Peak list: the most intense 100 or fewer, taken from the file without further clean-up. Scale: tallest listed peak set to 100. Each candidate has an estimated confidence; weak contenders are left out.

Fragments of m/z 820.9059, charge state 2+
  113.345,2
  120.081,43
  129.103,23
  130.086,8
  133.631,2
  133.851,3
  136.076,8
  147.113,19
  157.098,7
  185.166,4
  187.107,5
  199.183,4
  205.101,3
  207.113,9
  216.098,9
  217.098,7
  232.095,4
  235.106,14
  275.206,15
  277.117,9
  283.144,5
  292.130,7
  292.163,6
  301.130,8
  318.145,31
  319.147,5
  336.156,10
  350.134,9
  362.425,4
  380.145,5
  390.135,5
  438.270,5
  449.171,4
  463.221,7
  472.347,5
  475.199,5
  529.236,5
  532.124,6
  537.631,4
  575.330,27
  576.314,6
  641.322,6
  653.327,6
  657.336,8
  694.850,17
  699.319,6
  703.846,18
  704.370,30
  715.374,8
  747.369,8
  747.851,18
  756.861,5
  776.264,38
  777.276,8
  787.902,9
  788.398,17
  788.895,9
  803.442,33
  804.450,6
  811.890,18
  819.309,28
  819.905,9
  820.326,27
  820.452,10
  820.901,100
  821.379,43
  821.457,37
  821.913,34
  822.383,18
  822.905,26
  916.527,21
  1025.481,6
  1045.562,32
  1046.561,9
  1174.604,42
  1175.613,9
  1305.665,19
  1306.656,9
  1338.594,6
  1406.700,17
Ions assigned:
y1+: 147.113
y2+: 275.206
y3+: 438.270
y4+: 575.330
y5+: 704.370
y6+: 803.442
y7+: 916.527
y8+: 1045.562
y9+: 1174.604
y10+: 1305.665
y10++: 653.327
y11+: 1406.700
y11++: 703.846
y12++: 747.369
b2+: 235.106
b3+: 336.156
b12++: 747.851
y1-H2O+: 129.103
y1-NH3+: 130.086
y11-H2O++: 694.850
b2-H2O+: 217.098
b3-H2O+: 318.145
a2+: 207.113
precursor-H2O++: 811.890
precursor++: 820.901
internal-YK: 292.163
internal-HY: 301.130
internal-MEE: 390.135
internal-STME: 449.171
Imm-F: 120.081
Imm-Y: 136.076
b3-H2O+ M+1: 319.147
y6+ M+1: 804.450
y8+ M+1: 1046.561
y9+ M+1: 1175.613
Candidate: FSTMEELVEHYKK - confident
Monoisotopic mass: 1639.7916 Da; Intensity explained: 57%; Protein match: SH2/SH3 adapter protein NCK1 (NCK1, P16333); Position in protein: 346-358; Organism: Homo sapiens; Observed mass: 1639.797 Da; Order not fixed by the main ion series: none

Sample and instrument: Sample source (organism): Homo sapiens. The proteins had been digested by trypsin. Method used for fragmentation: HCD.